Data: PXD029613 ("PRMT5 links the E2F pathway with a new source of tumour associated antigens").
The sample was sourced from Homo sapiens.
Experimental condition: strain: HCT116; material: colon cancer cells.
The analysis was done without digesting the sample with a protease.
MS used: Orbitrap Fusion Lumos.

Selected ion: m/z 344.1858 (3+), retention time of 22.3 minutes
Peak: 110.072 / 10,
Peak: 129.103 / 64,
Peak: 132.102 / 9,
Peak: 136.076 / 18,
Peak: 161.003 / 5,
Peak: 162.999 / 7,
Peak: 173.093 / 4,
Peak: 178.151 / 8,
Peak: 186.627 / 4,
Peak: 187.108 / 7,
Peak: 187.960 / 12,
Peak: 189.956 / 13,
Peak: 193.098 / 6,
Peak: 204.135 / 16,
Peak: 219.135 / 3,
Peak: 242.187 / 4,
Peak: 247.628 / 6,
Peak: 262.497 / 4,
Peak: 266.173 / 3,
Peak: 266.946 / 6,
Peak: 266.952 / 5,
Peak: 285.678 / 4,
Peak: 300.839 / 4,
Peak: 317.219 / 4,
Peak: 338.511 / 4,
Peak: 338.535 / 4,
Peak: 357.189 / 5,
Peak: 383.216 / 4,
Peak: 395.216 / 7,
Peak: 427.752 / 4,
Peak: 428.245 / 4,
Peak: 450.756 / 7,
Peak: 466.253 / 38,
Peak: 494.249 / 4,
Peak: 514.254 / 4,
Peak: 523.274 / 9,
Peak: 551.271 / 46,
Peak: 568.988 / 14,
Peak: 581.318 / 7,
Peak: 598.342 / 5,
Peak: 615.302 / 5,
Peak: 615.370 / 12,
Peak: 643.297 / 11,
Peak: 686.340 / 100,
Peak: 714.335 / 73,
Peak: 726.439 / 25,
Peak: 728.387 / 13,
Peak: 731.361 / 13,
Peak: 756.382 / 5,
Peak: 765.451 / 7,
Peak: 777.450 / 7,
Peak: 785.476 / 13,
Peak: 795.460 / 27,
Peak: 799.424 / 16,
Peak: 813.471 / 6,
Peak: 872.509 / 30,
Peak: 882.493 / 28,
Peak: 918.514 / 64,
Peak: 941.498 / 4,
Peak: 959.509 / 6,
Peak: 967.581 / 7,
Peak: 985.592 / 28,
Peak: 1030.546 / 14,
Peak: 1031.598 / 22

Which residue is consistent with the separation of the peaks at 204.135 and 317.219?
Gap of 113.084 observed, consistent with residue mass 113.084 for leucine or isoleucine (L/I).

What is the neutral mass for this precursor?
A neutral mass of 1029.536 Da follows from (m/z − 1.00728) × 3.

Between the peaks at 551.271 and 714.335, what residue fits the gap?
Peak-to-peak difference 163.064; matches tyrosine (Y), residue mass 163.063.

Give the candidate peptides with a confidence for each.
AERHGYIKG
ID confidence: 0.99

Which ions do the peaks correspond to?
110.072 immonium H | 136.076 immonium Y | 173.093 a2 | 187.108 y2-NH3 | 204.135 y2 | 247.628 b4 2+ | 317.219 y3 | 338.511 p-NH3 3+ | 357.189 b3 | 466.253 a4 | 494.249 b4 | 514.254 int(RHGY) | 523.274 a5 | 551.271 b5 | 686.340 a6 | 714.335 b6 | 941.498 y8-H2O | 959.509 y8 | 1030.546 p